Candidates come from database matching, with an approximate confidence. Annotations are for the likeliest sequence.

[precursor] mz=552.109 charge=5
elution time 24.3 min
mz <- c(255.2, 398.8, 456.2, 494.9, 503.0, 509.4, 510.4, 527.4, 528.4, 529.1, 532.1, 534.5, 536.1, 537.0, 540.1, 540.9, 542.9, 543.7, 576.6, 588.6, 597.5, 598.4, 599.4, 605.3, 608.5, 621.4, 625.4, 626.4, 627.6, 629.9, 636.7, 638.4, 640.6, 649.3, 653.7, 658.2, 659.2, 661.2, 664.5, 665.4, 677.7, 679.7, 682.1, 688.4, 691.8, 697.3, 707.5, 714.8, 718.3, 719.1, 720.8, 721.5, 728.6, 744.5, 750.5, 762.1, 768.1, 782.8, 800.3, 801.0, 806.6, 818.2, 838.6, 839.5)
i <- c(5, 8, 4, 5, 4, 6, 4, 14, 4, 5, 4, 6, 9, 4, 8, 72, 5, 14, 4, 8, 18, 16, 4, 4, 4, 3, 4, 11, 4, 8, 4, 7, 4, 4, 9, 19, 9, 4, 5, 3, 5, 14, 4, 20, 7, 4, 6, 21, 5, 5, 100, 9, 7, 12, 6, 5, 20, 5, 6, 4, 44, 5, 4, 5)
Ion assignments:
mz,ion
638.4,y5
838.6,y7
688.4,y18^3
720.8,y19^3
768.1,y21^3
806.6,y22^3
456.2,b4
527.4,b5
597.5,y10^2 or b17^3
626.4,b12^2 or y16^3
528.4,b5 iso1
Proposed sequence: KLVDAAPSVLKEAIKPEEAEEYKAK
How sure: 99%
Alternatives: -
Formula: C124H206N30O40
Share of listed intensity explained: 37%
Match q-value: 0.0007
Source protein: Large ribosomal subunit protein bL12 (rplL, Q4A968)
Location: 86-110
Species: Mesomycoplasma hyopneumoniae
Observed mass: 2755.509 Da

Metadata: Organisms in this study: Mesomycoplasma hyopneumoniae J and Mesomycoplasma hyopneumoniae 7448. Conditions of this sample: strain: 7448; treatment: control (no stress). Digestion was done with trypsin. Spectra were recorded on LTQ Orbitrap Elite using CID fragmentation. Fragments were measured at unit resolution, so match them within 0.5 m/z.